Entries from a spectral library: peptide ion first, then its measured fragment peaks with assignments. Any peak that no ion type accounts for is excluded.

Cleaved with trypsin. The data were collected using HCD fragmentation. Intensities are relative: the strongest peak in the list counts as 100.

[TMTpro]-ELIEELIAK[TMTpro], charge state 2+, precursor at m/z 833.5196
1) 259.093:6 [int EE]
2) 305.215:48 [whole tag]
3) 372.177:7 [int IEE]
4) 406.262:13 [a1]
5) 434.257:100 [b1]
6) 451.320:89 [y1]
7) 485.262:8 [int LIEE]
8) 519.347:15 [a2]
9) 522.358:95 [y2]
10) 547.342:79 [b2]
11) 632.429:11 [a3]
12) 635.442:36 [y3]
13) 660.426:54 [b3]
14) 748.527:20 [y4]
15) 789.469:36 [b4]
16) 877.566:19 [y5]
17) 890.521:8 [a5]
18) 891.520:9 [a5 isotope]
19) 918.511:72 [b5]
20) 1003.598:10 [a6]
21) 1004.601:11 [a6 isotope]
22) 1006.613:21 [y6]
23) 1007.614:21 [y6 isotope]
24) 1031.596:70 [b6]
25) 1032.599:77 [b6 isotope]
26) 1119.699:9 [y7]
27) 1144.680:30 [b7]
28) 1145.686:42 [b7 isotope]
29) 1215.720:10 [b8]
Conf.: 0.99

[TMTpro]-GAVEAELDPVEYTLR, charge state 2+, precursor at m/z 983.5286
1) 158.093:1 [y1-NH3]
2) 169.134:2 [int PV-CO]
3) 175.119:12 [y1]
4) 197.129:2 [int PV]
5) 271.177:1 [y2-NH3]
6) 288.203:1 [y2]
7) 305.215:2 [whole tag]
8) 326.171:4 [int LDP]
9) 362.236:5 [b1]
10) 389.251:2 [y3]
11) 405.278:2 [a2]
12) 433.273:10 [b2]
13) 489.235:2 [int PVEY]
14) 504.347:2 [a3]
15) 532.342:8 [b3]
16) 535.288:1 [y4-NH3]
17) 552.315:10 [y4]
18) 590.283:1 [int PVEYT]
19) 633.390:1 [a4]
20) 661.384:10 [b4]
21) 681.356:1 [y5]
22) 732.422:5 [b5]
23) 859.468:2 [y7-H2O]
24) 860.456:3 [y7-NH3]
25) 861.464:8 [b6]
26) 877.478:100 [y7]
27) 974.549:4 [b7]
28) 992.503:2 [y8]
29) 1089.576:23 [b8]
30) 1105.590:3 [y9]
31) 1234.633:2 [y10]
32) 1305.670:6 [y11]
33) 1414.740:1 [b11]
34) 1434.713:3 [y12]
35) 1533.782:2 [y13]
36) 1604.819:1 [y14]
Conf.: 0.99

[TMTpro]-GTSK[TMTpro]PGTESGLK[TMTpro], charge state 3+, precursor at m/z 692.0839
1) 305.215:45 [whole tag]
2) 362.236:13 [b1]
3) 451.320:63 [y1]
4) 463.284:14 [b2]
5) 491.813:46 [b4++]
6) 550.316:14 [b3]
7) 564.404:13 [y2]
8) 621.427:26 [y3]
9) 683.895:18 [b8++]
10) 686.080:11 [parent-H2O+++]
11) 708.458:38 [y4]
12) 727.412:8 [b9++]
13) 755.923:12 [b10++]
14) 812.464:10 [b11++]
15) 837.501:14 [y5]
16) 954.624:8 [a4]
17) 982.620:17 [b4]
18) 995.569:11 [y7]
19) 1074.615:8 [y8-H2O]
20) 1092.623:100 [y8]
Conf.: 0.99

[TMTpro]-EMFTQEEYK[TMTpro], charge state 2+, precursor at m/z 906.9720
1) 101.071:9 [immonium Q]
2) 102.055:14 [immonium E]
3) 120.081:11 [immonium F]
4) 136.076:9 [immonium Y]
5) 230.114:8 [int TQ]
6) 305.215:67 [whole tag]
7) 406.263:23 [a1]
8) 434.257:79 [b1]
9) 451.320:100 [y1]
10) 537.302:11 [a2]
11) 565.298:49 [b2]
12) 614.384:43 [y2]
13) 684.374:12 [a3]
14) 712.366:35 [b3]
15) 743.428:21 [y3]
16) 813.416:22 [b4]
17) 872.471:25 [y4]
18) 898.462:19 [parent-NH3++]
19) 941.473:21 [b5]
20) 1000.523:12 [y5]
21) 1070.514:22 [b6]
22) 1101.578:17 [y6]
23) 1199.560:24 [b7]
24) 1200.561:31 [b7 isotope]
25) 1248.653:10 [y7]
26) 1362.616:9 [b8]
27) 1363.625:13 [b8 isotope]
Conf.: 0.99

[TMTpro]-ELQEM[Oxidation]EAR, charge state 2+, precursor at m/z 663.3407
1) 102.055:3 [immonium E]
2) 112.087:3 [immonium R-NH3]
3) 158.093:5 [y1-NH3]
4) 175.119:18 [y1]
5) 229.129:4 [y2-NH3]
6) 246.156:27 [y2]
7) 305.215:9 [whole tag]
8) 375.199:4 [y3]
9) 406.262:3 [a1]
10) 434.258:14 [b1]
11) 458.236:8 [y4-CH4SO]
12) 519.347:2 [a2]
13) 547.342:8 [b2]
14) 631.340:100 [parent-CH4SO++]
15) 647.405:2 [a3]
16) 675.400:10 [b3]
17) 776.448:5 [a4]
18) 804.443:9 [b4]
19) 828.422:11 [y7-CH4SO]
20) 887.480:4 [b5-CH4SO]
21) 892.417:2 [y7]
22) 1016.521:7 [b6-CH4SO]
Conf.: 0.99

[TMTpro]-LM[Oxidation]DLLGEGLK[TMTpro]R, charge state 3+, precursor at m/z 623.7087
1) 112.087:5 [immonium R-NH3]
2) 158.092:6 [y1-NH3]
3) 175.119:40 [y1]
4) 305.215:19 [whole tag]
5) 389.268:10 [y4++]
6) 390.303:13 [a1]
7) 418.299:15 [b1]
8) 595.384:30 [y8++]
9) 602.376:100 [parent-CH4SO+++]
10) 616.363:19 [b3-CH4SO]
11) 680.358:11 [b3]
12) 729.444:7 [b4-CH4SO]
13) 946.563:5 [y6-NH3]
14) 963.592:10 [y6]
15) 1076.670:6 [y7]
16) 1387.830:7 [y10-CH4SO]
Conf.: 0.99